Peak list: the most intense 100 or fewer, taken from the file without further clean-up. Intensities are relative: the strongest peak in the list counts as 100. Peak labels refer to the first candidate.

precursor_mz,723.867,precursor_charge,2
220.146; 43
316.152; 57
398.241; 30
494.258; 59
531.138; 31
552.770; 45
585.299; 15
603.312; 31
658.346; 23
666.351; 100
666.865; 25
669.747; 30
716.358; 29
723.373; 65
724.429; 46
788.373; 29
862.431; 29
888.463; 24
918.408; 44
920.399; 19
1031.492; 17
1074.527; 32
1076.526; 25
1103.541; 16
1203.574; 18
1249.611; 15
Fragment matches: 862.431 (y8); 666.351 (y12(2+)); 585.299 (b5); 918.408 (b8); 1031.492 (b9); 1203.574 (b11); 398.241 (y4-H2O)
Peptide matches:
1. DLRAEDSMLATPK | 90%
Molecular formula: C60H103N17O22S | Matched intensity: 28% | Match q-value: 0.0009 | From protein: beta-glucosidase (CCNA_01162, A0A0H3C5R6) | Location: 213-225 | Taxon: Caulobacter vibrioides | Precursor neutral mass: 1445.719 Da | Residues the ladder does not order: L2-E5, D6-M8, A10-T11, P12-K13

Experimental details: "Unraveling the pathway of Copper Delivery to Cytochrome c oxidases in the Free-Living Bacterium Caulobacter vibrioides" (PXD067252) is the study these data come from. The sample material stems from Caulobacter vibrioides NA1000. Experimental condition: strain: NA1000; material: whole cells. Proteolysis was carried out with trypsin. Instrument: timsTOF Pro.